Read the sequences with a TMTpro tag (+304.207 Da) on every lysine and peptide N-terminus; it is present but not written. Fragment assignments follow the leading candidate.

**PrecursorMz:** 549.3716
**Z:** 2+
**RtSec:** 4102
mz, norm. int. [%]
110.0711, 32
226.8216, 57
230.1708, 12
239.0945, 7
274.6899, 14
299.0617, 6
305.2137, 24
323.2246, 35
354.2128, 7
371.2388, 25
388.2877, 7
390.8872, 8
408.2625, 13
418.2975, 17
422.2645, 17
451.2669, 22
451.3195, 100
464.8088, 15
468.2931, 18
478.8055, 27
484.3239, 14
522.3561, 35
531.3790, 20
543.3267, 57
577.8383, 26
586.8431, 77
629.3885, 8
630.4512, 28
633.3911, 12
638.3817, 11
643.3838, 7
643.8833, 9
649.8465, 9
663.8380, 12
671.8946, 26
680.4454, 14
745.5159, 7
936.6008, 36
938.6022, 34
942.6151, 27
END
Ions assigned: 305.21 (intact tag) | 354.21 (y3-NH3+) | 371.24 (y3+) | 418.30 (b1+) | 451.27 (y4-NH3+) | 468.29 (y4+) | 531.38 (b2+) | 630.45 (b3+) | 680.45 (y6+)
ID: ILVPPVR
Confidence in the match: 95%
Other contenders: nothing close
Modified residues: only the fixed ones; Molecular formula: C46[13C]7H93N11[15N]2O11; Precursor mass error: -0.6 ppm; Share of listed intensity explained: 19%; Bond coverage: 4 of 6; Neutral mass: 1096.729 Da

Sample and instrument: Enzyme: trypsin. Instrument used: Orbitrap Fusion Lumos.